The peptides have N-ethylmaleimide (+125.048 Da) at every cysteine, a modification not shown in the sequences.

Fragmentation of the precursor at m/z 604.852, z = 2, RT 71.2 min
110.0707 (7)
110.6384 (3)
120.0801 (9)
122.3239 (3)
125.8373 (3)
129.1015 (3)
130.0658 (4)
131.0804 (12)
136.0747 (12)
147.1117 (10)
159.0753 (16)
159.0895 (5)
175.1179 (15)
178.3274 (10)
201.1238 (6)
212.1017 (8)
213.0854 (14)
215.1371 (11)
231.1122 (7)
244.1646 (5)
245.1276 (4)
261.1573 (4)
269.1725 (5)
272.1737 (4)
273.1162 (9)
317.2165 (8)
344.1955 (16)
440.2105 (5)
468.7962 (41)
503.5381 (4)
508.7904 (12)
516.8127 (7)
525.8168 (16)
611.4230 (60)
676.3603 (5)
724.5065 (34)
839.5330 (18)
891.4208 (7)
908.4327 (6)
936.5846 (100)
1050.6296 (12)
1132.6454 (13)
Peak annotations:
175.1179 y1 +R
611.4230 y5
724.5065 y6 +L
839.5330 y7 +D
936.5846 y8 +P
468.7962 y8 2+
1050.6296 y9 +N
525.8168 y9 2+
159.0753 b2 +SA
273.1162 b3 +N
516.8127 y9-H2O 2+
131.0804 a2
212.1017 int(NP)
213.0854 int(PD)
440.2105 int(NPDL)
Shortlist: {"SANPDLPILIR": "very strong, 99%"}
Chemical formula: C54H93N15O16
Matched intensity: 66%
From protein: RHTO0S01e07294g1_1 (FGENESH: predicted gene_10.40, A0A061AF79)
Precursor neutral mass: 1207.689 Da
Residues whose order the peaks leave open: S1-A2, P7-I10

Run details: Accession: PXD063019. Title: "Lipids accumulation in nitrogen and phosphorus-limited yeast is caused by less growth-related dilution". The study covers Yarrowia lipolytica and Rhodotorula toruloides. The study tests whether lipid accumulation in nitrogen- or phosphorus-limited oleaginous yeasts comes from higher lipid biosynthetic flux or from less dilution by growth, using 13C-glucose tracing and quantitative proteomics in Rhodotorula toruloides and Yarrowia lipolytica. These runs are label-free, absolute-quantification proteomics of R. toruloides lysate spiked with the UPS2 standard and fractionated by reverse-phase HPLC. The digestion used trypsin. The technique used to fragment the peptides was HCD.